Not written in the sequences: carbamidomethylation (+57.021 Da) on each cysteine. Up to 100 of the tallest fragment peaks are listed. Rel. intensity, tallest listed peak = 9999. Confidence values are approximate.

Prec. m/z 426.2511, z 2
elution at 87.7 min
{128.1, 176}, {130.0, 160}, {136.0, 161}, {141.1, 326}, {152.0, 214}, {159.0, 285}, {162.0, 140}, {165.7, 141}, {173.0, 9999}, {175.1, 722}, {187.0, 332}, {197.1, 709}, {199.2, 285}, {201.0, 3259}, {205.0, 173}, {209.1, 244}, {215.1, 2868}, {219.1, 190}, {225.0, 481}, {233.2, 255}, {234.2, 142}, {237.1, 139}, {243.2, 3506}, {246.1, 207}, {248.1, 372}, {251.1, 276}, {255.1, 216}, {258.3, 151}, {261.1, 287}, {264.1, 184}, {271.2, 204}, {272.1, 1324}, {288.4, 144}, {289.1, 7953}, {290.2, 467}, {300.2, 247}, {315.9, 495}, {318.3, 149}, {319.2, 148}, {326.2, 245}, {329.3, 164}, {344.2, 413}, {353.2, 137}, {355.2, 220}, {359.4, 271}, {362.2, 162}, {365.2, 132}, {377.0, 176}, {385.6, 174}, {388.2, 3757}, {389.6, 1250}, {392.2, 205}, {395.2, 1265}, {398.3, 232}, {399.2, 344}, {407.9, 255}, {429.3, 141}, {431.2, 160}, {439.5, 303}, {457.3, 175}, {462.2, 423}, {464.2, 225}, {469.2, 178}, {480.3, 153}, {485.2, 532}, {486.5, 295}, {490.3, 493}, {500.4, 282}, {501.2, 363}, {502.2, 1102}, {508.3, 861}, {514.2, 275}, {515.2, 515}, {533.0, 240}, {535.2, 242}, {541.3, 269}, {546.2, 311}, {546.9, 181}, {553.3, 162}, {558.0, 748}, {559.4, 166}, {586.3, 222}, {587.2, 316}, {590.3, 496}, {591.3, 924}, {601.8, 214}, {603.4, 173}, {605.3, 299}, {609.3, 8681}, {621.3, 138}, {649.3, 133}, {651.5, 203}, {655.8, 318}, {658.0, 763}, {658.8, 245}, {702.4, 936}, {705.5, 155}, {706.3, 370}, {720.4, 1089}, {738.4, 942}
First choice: LETIFTK
How sure: 99%
Elemental formula: C40H66N8O12
Calculated monoisotopic mass: 850.4800 Da
Error: +8.9 ppm
Explained intensity: 31%
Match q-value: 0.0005
Order not fixed by the main ion series: T6-K7
Labelled peaks: 248.1 y2 | 395.2 y3 | 508.3 y4 | 609.3 y5 | 738.4 y6 | 243.2 b2 | 344.2 b3 | 490.3 y4-H2O | 591.3 y5-H2O | 720.4 y6-H2O | 225.0 b2-H2O | 326.2 b3-H2O | 586.3 b5-H2O | 215.1 a2

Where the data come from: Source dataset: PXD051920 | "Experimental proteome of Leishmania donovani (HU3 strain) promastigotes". In terms of species, the sample is from Leishmania donovani. Conditions of this sample: strain: HU3; material: promastigote cells; time: mid-logarithmic growth phase; medium: RPMI with 10% fetal bovine serum and hemin. The protease here was trypsin. Analysis was carried out on LTQ Orbitrap Velos. Low-resolution MS/MS; allow 0.5 m/z on fragment masses.